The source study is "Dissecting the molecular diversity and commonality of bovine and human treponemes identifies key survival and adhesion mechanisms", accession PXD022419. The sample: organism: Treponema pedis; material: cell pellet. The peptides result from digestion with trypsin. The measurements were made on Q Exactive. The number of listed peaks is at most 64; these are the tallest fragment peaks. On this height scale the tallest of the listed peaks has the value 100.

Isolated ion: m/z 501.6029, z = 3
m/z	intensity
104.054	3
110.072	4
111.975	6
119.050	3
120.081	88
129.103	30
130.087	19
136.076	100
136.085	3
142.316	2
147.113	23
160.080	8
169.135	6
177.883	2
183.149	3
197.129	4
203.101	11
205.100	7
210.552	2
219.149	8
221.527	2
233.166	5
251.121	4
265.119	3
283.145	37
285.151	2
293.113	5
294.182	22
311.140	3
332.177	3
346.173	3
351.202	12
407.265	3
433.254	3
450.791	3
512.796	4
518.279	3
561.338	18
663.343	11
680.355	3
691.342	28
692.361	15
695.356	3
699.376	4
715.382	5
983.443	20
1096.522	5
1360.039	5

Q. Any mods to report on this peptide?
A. No, nothing to report.

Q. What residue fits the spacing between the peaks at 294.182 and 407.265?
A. Gap: 113.083 | Match: leucine or isoleucine (L/I) | Residue mass: 113.084

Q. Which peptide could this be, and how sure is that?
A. {"LYREEIYELFK": "99%"}

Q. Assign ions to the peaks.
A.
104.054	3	?
110.072	4	?
111.975	6	?
119.050	3	?
120.081	88	imm. F
129.103	30	y1-18
130.087	19	y1-17
136.076	100	imm. Y
136.085	3	?
142.316	2	?
147.113	23	y1
160.080	8	?
169.135	6	?
177.883	2	?
183.149	3	?
197.129	4	?
203.101	11	?
205.100	7	?
210.552	2	?
219.149	8	?
221.527	2	?
233.166	5	?
251.121	4	?
265.119	3	int. YE-28
283.145	37	?
285.151	2	?
293.113	5	int. YE
294.182	22	y2
311.140	3	?
332.177	3	?
346.173	3	b5(2+)
351.202	12	?
407.265	3	y3
433.254	3	b3
450.791	3	?
512.796	4	?
518.279	3	?
561.338	18	?
663.343	11	a5
680.355	3	?
691.342	28	b5
692.361	15	?
695.356	3	y10(2+)
699.376	4	y5
715.382	5	?
983.443	20	?
1096.522	5	b8
1360.039	5	?

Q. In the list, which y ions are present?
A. y1, y2, y3, y5 and y10.

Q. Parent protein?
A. AMP-binding protein (TPE_0470, S6A2U2, Treponema pedis), residues 631 to 641.

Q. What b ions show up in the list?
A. b3, b5 and b8.

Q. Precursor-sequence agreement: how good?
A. m/z calculated: 501.6012. Resulting error: +3.4 ppm.